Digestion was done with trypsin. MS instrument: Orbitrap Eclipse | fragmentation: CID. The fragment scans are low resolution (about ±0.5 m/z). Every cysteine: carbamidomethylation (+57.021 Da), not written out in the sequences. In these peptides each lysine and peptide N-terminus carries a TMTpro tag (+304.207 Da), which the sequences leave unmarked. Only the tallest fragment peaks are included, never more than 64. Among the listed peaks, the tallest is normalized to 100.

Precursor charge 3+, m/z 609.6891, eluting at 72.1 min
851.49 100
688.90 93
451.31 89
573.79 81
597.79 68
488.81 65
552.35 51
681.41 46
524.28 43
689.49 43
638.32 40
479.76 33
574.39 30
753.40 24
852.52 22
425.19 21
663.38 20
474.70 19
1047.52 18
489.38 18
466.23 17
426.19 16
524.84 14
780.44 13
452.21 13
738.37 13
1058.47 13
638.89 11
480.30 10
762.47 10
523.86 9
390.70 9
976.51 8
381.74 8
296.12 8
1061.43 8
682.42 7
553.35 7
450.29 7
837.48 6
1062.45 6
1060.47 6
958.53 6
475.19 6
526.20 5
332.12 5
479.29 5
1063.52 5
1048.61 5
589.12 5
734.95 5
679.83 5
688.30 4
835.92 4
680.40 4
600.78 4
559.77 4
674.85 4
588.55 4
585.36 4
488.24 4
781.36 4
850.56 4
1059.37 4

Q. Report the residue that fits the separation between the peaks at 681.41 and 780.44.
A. Between the peaks lies a gap of 99.03, matching valine (V), for which the residue mass is 99.07.

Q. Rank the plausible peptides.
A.
1) GSMTGLPVVETK | very high, 99%

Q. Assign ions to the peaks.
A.
  451.31 y1
  552.35 y2
  681.41 y3
  780.44 y4
  390.70 y4²⁺
  976.51 y6
  488.81 y6²⁺
  738.37 b5
  851.49 b6
  474.70 b7²⁺
  1047.52 b8
  524.28 b8²⁺
  638.32 b10²⁺
  688.90 b11²⁺
  762.47 y4-H2O
  679.83 b11-H2O²⁺
  573.79 b9²⁺ or y8²⁺
  663.38 b4-H2O or y3-H2O
  452.21 y1+i
  553.35 y2+i
  682.42 y3+i
  781.36 y4+i
  852.52 b6+i
  1048.61 b8+i

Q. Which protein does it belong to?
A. ATP synthase subunit alpha (atpA, A0A291QG55), residues 323 to 334.